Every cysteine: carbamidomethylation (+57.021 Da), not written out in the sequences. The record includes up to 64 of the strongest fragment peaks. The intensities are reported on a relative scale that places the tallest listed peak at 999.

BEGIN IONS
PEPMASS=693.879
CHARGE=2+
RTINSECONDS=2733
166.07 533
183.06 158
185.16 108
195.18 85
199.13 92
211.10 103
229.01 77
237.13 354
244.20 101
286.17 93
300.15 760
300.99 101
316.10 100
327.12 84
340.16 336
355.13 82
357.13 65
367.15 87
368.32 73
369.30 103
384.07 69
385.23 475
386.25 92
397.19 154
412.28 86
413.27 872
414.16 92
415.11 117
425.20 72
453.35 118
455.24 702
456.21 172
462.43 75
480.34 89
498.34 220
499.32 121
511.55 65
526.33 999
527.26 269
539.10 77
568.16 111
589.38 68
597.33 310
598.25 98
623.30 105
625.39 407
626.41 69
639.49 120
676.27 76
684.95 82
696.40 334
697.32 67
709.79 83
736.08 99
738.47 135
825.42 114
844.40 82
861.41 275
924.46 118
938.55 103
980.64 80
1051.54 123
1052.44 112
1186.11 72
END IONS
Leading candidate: LADIIPIEDAVAF
Confidence: 0.99
Modifications: none
Formula: C65H103N13O20
Intensity explained: 46%
Bond coverage: 9 of 12
Order taken from the database: L1-A2, I7-D9
What each peak is: 526.33 [b5], 413.27 [b4], 300.15 [b3], 166.07 [y1], 385.23 [a4], 237.13 [y2], 861.41 [y8], 527.26 [b5 iso1], 498.34 [a5], 1051.54 [b10], 185.16 [b2], 623.30 [b6], 414.16 [b4 iso1], 684.95 [precursor-H2O^2], 980.64 [b9]

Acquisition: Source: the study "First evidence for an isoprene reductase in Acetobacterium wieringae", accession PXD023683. Sample conditions: organism: enrichment culture (Acetobacterium wieringae and Comamonas sp.); material: cells; medium: H2/bicarbonate minimal medium; treatment: isoprene; time: 10 days. Enzyme used for proteolysis: trypsin. The mass spectrometer used was Orbitrap Fusion Lumos, with HCD as the fragmentation method. Fragment m/z values are accurate only to about 0.5.